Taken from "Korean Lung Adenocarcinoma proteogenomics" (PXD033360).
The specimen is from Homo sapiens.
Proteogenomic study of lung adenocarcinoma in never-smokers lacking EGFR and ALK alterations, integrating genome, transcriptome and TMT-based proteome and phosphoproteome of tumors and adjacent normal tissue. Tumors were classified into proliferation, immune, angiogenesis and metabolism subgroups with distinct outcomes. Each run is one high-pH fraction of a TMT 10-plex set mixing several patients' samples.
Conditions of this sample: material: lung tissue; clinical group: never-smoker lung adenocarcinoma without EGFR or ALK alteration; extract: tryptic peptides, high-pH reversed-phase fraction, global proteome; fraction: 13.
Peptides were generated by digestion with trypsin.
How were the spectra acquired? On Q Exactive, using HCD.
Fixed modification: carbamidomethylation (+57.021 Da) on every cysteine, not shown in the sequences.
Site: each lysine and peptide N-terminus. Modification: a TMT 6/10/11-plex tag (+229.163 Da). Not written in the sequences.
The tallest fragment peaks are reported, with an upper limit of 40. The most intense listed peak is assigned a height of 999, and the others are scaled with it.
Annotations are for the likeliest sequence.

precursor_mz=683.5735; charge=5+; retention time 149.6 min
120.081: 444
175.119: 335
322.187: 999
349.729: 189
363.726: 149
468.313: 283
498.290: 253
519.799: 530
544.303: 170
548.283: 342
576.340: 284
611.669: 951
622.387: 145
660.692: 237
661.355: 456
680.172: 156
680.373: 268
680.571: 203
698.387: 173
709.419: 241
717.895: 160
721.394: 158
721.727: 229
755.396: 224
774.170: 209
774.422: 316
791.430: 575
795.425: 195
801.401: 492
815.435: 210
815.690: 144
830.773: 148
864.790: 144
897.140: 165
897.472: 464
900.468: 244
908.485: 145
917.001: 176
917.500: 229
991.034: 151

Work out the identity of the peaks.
{"120.081": "F immonium", "175.119": "y1", "322.187": "y2", "363.726": "b5++", "468.313": "b2-NH3", "498.290": "b12+++", "519.799": "b8++", "544.303": "y10++", "548.283": "y4", "576.340": "b9++", "611.669": "b15+++", "622.387": "b4-NH3", "660.692": "b16+++", "661.355": "y12++", "680.172": "precursor-NH3^5", "680.373": "precursor-NH3^5 iso1", "680.571": "precursor-NH3^5 iso2", "698.387": "b17+++", "709.419": "b5-NH3", "717.895": "y13++", "791.430": "y14++", "795.425": "b20+++", "801.401": "y7-NH3", "830.773": "y22+++", "897.472": "y16++", "900.468": "y8-NH3", "908.485": "b15-NH3++", "917.001": "b15++", "917.500": "y8"}

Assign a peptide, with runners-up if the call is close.
RVPGSPTNLANRQPDFISFGLVGGRPEFR, probability 0.99

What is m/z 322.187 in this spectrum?
Peak at m/z 322.187, assigned y2: the last 2 residues (FR), charge 1+.

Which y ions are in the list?
y1, y2, y4, y8, y10, y12, y13, y14, y16 and y22.

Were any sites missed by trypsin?
Missed cleavage count: 2; located after R1 and R12.

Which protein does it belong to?
Basement membrane-specific heparan sulfate proteoglycan core protein (HSPG2, P98160), residues 3708 to 3736.